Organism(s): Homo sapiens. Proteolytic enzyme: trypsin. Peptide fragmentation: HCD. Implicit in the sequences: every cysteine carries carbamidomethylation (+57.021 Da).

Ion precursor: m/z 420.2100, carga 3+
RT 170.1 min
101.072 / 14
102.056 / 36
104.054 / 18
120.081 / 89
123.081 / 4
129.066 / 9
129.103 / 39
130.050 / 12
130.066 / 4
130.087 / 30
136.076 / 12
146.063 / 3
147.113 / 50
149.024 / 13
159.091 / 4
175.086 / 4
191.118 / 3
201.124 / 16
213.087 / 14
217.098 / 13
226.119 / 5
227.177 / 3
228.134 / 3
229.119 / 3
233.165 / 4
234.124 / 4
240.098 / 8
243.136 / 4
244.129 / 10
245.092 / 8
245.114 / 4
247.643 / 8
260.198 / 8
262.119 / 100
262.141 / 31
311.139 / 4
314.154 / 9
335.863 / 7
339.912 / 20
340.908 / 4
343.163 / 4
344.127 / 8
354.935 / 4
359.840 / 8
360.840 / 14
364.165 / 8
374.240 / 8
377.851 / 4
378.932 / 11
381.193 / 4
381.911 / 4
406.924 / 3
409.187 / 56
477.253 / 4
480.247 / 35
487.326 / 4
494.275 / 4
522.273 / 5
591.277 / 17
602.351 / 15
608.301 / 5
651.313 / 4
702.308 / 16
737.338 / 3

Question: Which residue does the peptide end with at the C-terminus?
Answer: Lysine, symbol K.

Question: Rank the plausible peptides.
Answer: FNFLEQAFDK
P(correct): 99%

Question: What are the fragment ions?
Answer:
m/z 101.072: Q immonium
m/z 102.056: E immonium
m/z 120.081: F immonium
m/z 129.103: y1-H2O
m/z 130.087: y1-NH3
m/z 147.113: y1
m/z 234.124: a2
m/z 243.136: internal LE
m/z 244.129: y2-H2O
m/z 245.092: b2-NH3
m/z 245.114: y2-NH3
m/z 262.119: b2
m/z 262.141: y2
m/z 381.193: a3
m/z 409.187: b3
m/z 480.247: y4
m/z 494.275: a4
m/z 522.273: b4
m/z 591.277: y5-NH3
m/z 608.301: y5
m/z 651.313: b5
m/z 737.338: y6

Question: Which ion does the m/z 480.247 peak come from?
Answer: m/z 480.247 is due to y4, that is, the last 4 residues (AFDK), charge 1+.

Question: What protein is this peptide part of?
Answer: BTB/POZ domain-containing protein KCTD12 (KCTD12, Q96CX2), residues 274 to 283.

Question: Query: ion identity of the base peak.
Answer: m/z 262.119 = b2; the first 2 residues (FN), charge 1+.